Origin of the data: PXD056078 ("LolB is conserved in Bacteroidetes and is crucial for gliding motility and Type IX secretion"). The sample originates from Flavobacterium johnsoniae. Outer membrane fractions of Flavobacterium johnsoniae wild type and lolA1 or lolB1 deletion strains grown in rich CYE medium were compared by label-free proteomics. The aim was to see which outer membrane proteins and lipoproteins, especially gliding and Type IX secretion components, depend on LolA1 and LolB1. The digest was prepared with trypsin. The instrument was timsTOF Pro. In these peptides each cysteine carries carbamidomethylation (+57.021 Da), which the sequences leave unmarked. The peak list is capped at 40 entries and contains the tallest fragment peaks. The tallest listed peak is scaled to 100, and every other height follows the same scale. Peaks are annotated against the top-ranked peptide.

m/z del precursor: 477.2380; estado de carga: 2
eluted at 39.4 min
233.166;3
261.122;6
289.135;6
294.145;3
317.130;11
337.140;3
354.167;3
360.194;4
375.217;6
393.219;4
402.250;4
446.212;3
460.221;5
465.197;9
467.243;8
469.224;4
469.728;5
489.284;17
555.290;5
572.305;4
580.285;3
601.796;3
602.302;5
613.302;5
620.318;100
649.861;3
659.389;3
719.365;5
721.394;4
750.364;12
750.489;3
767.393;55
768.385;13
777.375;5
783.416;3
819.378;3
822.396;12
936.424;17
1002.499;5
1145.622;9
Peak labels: 465.197 b3; 489.284 y4; 602.302 y5-H2O; 620.318 y5; 750.364 y6-NH3; 767.393 y6
Hits:
1. WFMNLSR (prob. 80%)
2. something else (prob. 20%)
Measured neutral mass: 952.461 Da